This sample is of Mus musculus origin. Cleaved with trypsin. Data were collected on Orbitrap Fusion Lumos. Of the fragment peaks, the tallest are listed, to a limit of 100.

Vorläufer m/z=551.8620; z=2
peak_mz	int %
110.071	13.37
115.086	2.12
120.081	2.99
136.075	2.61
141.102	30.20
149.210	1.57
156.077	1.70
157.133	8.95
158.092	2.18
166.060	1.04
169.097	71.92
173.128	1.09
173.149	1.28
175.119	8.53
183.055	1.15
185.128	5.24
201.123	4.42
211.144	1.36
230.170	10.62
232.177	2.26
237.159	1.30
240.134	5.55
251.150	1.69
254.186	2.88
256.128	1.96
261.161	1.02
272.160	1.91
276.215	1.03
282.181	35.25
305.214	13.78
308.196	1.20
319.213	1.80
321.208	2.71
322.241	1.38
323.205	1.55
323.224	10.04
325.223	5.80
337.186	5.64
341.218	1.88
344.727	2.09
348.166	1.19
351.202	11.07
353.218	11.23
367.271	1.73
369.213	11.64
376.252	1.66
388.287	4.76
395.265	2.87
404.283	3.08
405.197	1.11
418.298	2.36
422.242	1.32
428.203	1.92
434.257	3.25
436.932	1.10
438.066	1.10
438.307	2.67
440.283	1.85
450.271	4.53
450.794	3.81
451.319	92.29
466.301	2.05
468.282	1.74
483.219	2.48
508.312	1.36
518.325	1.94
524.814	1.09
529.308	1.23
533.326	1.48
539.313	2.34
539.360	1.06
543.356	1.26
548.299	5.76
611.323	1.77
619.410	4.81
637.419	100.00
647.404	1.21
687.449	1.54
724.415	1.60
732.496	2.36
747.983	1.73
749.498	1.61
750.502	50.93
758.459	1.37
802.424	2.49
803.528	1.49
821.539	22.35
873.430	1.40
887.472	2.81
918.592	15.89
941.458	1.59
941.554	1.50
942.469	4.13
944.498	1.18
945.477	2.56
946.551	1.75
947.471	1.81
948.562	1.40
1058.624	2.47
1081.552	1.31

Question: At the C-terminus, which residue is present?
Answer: Lysine [K].

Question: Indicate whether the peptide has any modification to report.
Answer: Yes (a TMTpro tag on K8).

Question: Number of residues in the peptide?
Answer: It has 8 residues.

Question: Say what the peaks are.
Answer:
451.32: y1+
637.42: y3+
750.50: y4+
821.54: y5+
918.59: y6+
185.13: b2+
282.18: b3+
353.22: b4+
466.30: b5+
619.41: y3-H2O+
732.50: y4-H2O+
803.53: y5-H2O+
450.79: y6-H2O++
157.13: a2+
254.19: a3+
325.22: a4+
438.31: a5+
141.10: internal AP-CO
169.10: internal AP
173.13: internal LS-CO
201.12: internal LS
240.13: internal APA
272.16: internal ALS
369.21: internal PALS
468.28: internal PALSV
305.21: whole tag

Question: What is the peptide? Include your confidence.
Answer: LAPALSVK[+304.2071] - good

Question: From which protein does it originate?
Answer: Transaldolase (Taldo1, Q93092), residues 270 to 277.

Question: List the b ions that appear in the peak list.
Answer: b2, b3, b4 and b5.